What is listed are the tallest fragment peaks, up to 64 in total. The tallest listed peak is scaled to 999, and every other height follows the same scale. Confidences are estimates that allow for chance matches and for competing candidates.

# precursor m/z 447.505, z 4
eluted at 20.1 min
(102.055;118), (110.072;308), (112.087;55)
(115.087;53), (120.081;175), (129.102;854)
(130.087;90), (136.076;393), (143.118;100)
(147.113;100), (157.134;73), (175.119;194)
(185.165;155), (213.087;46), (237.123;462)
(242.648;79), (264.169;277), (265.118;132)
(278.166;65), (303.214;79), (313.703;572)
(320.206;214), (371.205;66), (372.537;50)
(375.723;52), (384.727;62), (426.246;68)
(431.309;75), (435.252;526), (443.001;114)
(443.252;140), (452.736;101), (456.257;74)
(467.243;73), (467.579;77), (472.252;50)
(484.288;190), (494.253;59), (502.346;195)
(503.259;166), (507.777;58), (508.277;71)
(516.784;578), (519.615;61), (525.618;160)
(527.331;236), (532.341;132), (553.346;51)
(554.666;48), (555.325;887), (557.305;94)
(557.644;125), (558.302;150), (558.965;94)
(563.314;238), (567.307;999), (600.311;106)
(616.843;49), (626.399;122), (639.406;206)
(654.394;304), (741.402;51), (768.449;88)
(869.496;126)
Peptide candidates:
  VIRDAVTYTEHAKRK [0.99]
Chemical formula: C78H131N25O23
Bonds covered: 13 of 14
Order not shown by the fragments: R3-D4
Assigned peaks:
y(1): 147.113
y(2): 303.214
y(3): 431.309
y(4): 502.346
y(5): 639.406
y(5)^2+: 320.206
y(6): 768.449
y(6)^2+: 384.727
y(7): 869.496
y(7)^2+: 435.252
y(8)^2+: 516.784
y(9)^2+: 567.307
y(10)^2+: 616.843
y(13)^3+: 525.618
y(14)^3+: 563.314
b(4): 484.288
b(4)^2+: 242.648
b(5): 555.325
b(5)^2+: 278.166
b(6): 654.394
y(1)-H2O: 129.102
y(1)-NH3: 130.087
y(6)-H2O^2+: 375.723
y(7)-H2O^2+: 426.246
y(8)-H2O^2+: 507.777
y(9)-H2O^2+: 558.302
a(2): 185.165
a(5): 527.331
a(6): 626.399
prec-H2O^4+: 443.001
prec-NH3^4+: 443.252
internal TY-CO: 237.123
internal TY: 265.118
internal IRDA: 456.257
imm E: 102.055
imm H: 110.072
imm R-NH3: 112.087
imm Y: 136.076
y(8)-H2O^2+ isotope: 508.277

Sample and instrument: organism=Homo sapiens. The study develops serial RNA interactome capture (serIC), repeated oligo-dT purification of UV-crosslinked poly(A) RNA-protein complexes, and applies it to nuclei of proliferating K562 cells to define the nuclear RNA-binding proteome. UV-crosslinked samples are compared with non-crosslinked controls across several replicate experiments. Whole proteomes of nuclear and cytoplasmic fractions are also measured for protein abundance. Conditions of this sample: strain: K562; material: nuclear fraction; extract: total protein; method: nanoLC-MS/MS Q Exactive Plus, data-dependent; fraction: unfractionated. Fragmentation type: HCD.